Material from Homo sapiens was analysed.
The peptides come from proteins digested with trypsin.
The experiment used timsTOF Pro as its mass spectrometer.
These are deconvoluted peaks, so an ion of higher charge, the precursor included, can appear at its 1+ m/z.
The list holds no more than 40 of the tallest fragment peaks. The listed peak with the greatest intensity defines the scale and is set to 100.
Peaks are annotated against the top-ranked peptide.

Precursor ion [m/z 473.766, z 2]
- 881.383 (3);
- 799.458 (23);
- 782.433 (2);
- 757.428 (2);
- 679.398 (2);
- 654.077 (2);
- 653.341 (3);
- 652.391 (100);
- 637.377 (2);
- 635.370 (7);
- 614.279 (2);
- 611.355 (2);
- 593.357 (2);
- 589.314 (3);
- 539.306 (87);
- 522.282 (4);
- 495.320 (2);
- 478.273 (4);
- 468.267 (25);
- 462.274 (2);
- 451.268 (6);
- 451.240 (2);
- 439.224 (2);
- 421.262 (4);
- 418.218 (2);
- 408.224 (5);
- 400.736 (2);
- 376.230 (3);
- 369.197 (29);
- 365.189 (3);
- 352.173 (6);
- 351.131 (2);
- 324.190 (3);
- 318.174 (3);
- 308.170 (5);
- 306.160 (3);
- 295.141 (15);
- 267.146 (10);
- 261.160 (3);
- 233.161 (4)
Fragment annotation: 261.160 (FL internal); 267.146 (a2); 295.141 (b2); 308.170 (AVH internal); 352.173 (y3-NH3); 369.197 (y3); 408.224 (b3); 451.240 (y4-NH3); 468.267 (y4); 522.282 (y5-NH3); 539.306 (y5); 635.370 (y6-NH3); 652.391 (y6); 782.433 (y7-NH3); 799.458 (y7)
Putative IDs:
  FFLAVHGR (firm)
Modified residues: none; Chemical formula: C46H67N13O9; Explained intensity: 82%; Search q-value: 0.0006; Order not fixed by the main ion series: H6-R8